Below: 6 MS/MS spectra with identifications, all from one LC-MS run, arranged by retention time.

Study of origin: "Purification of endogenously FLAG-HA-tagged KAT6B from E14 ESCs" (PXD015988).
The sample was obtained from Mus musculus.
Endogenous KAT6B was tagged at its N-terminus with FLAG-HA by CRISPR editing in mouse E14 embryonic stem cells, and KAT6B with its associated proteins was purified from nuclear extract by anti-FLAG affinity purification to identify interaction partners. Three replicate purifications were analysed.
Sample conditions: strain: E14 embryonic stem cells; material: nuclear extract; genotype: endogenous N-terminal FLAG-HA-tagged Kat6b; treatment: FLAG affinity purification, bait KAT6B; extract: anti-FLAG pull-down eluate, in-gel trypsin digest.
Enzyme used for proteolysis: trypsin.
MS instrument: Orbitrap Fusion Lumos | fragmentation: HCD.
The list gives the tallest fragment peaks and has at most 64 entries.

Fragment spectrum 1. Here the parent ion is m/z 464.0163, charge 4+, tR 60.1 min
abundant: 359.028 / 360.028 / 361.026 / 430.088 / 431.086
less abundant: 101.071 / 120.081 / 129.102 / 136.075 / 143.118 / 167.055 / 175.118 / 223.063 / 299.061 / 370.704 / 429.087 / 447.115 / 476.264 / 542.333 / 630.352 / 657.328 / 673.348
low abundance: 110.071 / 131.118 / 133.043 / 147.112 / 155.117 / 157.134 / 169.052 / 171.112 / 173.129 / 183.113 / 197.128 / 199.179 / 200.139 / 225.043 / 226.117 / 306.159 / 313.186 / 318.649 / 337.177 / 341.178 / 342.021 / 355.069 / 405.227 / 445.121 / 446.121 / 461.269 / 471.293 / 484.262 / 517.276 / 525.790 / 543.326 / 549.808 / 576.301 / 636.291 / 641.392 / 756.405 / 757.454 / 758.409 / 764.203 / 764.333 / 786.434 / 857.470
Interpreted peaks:
- 542.333: b6
- 129.102: y1-H2O
- 673.348: y6
- 101.071: imm. Q
- 147.112: y1
- 484.262: y9-H2O(2+)
- 337.177: y6(2+)
- 461.269: y4
- 786.434: y7
- 857.470: y8
- 471.293: b5
- 549.808: y10(2+)
- 641.392: b7
- 576.301: y5
Ranked matches:
- KGTLAAVNIQALPDKGEK | 0.90
Error: -3.1 ppm
Backbone bonds with an ion: 10 of 17
Protein match: Transcription termination factor 2 (Ttf2, Q5NC05)
Residues: 401-418

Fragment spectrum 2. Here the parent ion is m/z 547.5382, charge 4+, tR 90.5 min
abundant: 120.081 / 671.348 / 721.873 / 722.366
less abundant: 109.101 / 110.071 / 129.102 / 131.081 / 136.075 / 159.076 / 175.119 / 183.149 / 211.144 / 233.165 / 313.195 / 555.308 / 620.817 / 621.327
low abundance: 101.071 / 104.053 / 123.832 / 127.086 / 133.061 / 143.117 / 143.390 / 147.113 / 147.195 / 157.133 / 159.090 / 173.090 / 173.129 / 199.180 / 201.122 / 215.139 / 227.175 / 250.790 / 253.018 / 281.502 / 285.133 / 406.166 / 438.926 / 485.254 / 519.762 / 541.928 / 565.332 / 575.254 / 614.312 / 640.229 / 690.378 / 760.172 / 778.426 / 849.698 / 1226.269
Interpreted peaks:
- 120.081: imm. F
- 721.873: y12(2+)
- 671.348: y11(2+)
- 110.071: imm. H
- 175.119: y1
- 555.308: y9(2+)
- 620.817: y10(2+)
- 285.133: b2
- 614.312: b5-H2O
- 485.254: b4
- 104.053: imm. M
- 778.426: y13(2+)
Ranked matches:
- HFLSFLTTMHRPILAC(cam)SR | 0.90
Error: -0.2 ppm
Backbone bonds with an ion: 8 of 17
Protein match: Protein PML (Pml, Q60953)
Residues: 670-687

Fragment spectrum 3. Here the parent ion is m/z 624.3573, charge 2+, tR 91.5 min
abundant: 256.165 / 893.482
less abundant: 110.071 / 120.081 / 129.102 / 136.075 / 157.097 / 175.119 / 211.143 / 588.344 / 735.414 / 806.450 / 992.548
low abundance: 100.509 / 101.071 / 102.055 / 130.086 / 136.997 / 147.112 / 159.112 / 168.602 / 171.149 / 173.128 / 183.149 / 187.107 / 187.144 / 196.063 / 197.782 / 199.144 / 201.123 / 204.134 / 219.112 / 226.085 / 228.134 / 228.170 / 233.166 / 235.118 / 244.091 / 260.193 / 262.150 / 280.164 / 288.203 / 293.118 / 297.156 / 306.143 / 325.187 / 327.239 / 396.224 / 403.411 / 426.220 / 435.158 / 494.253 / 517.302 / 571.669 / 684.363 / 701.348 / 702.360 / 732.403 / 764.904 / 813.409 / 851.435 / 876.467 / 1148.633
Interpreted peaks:
- 893.482: y8
- 256.165: b3
- 992.548: y9
- 735.414: y6
- 806.450: y7
- 120.081: imm. F
- 157.097: b2
- 175.119: y1
- 129.102: a2
- 588.344: y5
- 171.149: VV-CO internal
- 159.112: VS-CO internal
- 187.107: VS internal
- 101.071: imm. Q
- 517.302: y4
- 288.203: y2
- 1148.633: y11
- 228.170: a3
- 199.144: VV internal
- 306.143: SAF internal
- 219.112: AF internal
Ranked matches:
- VGVVSAFAQTLR | 0.99
Error: -2.7 ppm
Backbone bonds with an ion: 10 of 11
Protein match: DNA-binding protein RFX2 (Rfx2, P48379)
Residues: 496-507

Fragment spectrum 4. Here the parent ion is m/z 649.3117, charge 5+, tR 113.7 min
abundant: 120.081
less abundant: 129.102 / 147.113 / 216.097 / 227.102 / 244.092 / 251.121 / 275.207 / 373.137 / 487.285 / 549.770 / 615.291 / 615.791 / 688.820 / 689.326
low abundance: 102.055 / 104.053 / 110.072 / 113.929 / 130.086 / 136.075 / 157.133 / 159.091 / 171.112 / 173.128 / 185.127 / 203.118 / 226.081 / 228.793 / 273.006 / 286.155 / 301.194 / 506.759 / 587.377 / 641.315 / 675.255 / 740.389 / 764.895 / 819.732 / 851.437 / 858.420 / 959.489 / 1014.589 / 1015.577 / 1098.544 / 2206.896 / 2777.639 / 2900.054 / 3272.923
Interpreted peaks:
- 120.081: imm. F
- 549.770: y9(2+)
- 275.207: y2
- 244.092: b2
- 615.791: y10(2+) M+1
- 689.326: y11(2+) M+1
- 615.291: y10(2+)
- 688.820: y11(2+)
- 129.102: y1-H2O
- 487.285: y4
- 216.097: a2
- 147.113: y1
- 373.137: b3
- 227.102: PE internal
- 1098.544: y9
- 102.055: imm. E
- 104.053: imm. M
- 858.420: y14(2+)
- 286.155: VW internal
- 675.255: b6
- 159.091: imm. W
- 130.086: y1-NH3
- 226.081: b2-H2O
- 110.072: imm. H
Ranked matches:
- NEESQSIVWVHAFPELFMSC(cam)LNHPDKK | 0.90
Error: -3.2 ppm
Backbone bonds with an ion: 10 of 26
Protein match: Ataxin-10 (Atxn10, P28658)
Residues: 146-172

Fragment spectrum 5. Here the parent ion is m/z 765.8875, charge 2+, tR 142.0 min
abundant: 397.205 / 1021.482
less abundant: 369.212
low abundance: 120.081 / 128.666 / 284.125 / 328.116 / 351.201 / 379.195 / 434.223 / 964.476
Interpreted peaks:
- 1021.482: y9
- 397.205: b4
- 369.212: a4
- 379.195: b4-H2O
- 434.223: y4
- 284.125: b3
- 328.116: PDD internal
- 120.081: imm. F
Ranked matches:
- (pyro)-QATLIPDDLFDATK | 0.90
Error: -0.6 ppm
Backbone bonds with an ion: 4 of 13
Protein match: Leucine-rich repeat-containing protein 40 (Lrrc40, Q9CRC8)
Residues: 410-423

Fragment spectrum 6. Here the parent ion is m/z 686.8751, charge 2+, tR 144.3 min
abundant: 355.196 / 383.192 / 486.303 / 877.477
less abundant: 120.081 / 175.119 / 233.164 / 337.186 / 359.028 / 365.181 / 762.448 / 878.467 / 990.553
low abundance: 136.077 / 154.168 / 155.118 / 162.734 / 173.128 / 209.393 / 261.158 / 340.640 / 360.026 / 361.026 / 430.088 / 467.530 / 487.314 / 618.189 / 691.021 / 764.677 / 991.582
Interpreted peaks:
- 877.477: y7
- 486.303: y4
- 383.192: b4
- 355.196: a4
- 990.553: y8
- 762.448: y6
- 175.119: y1
- 365.181: b4-H2O
- 136.077: imm. Y
Ranked matches:
- (pyro)-QASIIDYLPTLR | 0.90
Error: -3.0 ppm
Backbone bonds with an ion: 5 of 11
Protein match: ATPase family AAA domain-containing protein 5 (Atad5, Q4QY64)
Residues: 1773-1784